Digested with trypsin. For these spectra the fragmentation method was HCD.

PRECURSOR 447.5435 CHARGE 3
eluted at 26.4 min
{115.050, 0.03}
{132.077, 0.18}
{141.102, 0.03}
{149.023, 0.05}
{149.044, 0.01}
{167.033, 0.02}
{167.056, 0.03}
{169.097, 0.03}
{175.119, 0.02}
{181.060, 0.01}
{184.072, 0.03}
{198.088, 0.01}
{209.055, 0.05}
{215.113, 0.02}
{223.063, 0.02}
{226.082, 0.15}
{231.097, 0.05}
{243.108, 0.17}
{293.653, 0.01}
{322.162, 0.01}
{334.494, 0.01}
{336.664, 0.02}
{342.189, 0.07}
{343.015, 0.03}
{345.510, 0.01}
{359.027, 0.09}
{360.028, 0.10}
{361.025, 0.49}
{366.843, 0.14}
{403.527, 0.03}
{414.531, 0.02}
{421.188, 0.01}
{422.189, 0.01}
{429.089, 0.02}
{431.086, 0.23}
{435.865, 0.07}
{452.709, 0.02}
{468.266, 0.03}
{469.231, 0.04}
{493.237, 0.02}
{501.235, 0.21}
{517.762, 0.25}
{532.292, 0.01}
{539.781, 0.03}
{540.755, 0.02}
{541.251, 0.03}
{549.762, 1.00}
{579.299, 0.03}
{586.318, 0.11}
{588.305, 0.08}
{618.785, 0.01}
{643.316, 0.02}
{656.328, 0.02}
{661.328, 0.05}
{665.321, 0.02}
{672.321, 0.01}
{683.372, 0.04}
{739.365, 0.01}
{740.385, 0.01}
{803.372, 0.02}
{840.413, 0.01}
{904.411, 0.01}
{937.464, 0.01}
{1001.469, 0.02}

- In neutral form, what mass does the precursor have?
  1339.609 Da, calculated as (m/z − 1.00728) × 3.

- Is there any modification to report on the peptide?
  Yes - oxidation on M8.

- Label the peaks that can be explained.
  y1 +R at 175.119; y4 +GHV at 468.266; y6 +GM[Oxidation] at 672.321; y6(2+) at 336.664; y8 +TM at 904.411; y8(2+) at 452.709; y9 +P at 1001.469; y9(2+) at 501.235; y9(3+) at 334.494; y10(2+) +P at 549.762; y10(3+) at 366.843; b2 +NQ at 243.108; y7-CH4SO at 739.365; y8-CH4SO at 840.413; y9-CH4SO at 937.464; y10-CH4SO(2+) at 517.762; y10-H2O(2+) at 540.755; y10-NH3(2+) at 541.251; b2-NH3 at 226.082; a2 at 215.113

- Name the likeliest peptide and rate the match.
  NQPPTMGM[Oxidation]GHVR
Confidence: fairly high, 90%
Other candidates: NQPPTM[Oxidation]GMGHVR (very low, 5%)